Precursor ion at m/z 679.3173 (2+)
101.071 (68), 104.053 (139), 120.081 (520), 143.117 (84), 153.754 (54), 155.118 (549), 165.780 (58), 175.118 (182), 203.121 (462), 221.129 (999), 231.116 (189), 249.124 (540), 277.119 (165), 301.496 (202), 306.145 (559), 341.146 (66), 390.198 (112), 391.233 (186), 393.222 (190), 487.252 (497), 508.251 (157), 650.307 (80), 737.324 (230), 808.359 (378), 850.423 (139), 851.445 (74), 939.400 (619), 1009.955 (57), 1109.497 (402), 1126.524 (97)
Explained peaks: {"a2": 221.13, "y8": 939.40, "b3": 306.15, "b2": 249.12, "imm F": 120.08, "y10": 1109.50, "y7": 808.36, "y6": 737.32, "y3": 393.22, "b2-H2O": 231.12, "y1": 175.12, "y4": 508.25, "imm M": 104.05}
Proposed peptide: TFGIMANDDAFR (confidence 99%)
Mods: none
Chemical formula: C59H88N16O19S
Error: +5.0 ppm
Backbone bonds with an ion: 8 of 11
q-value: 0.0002
Protein: Probable cytosol aminopeptidase (pepA, A0ABY6I793)
Location: 387-398
Precursor neutral mass: 1356.620 Da

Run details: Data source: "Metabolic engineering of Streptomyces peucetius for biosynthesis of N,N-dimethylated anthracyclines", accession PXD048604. Sample species: Streptomyces peucetius subsp. caesius. Digestion enzyme: trypsin. Instrument: Q Exactive HF (fragmentation by HCD).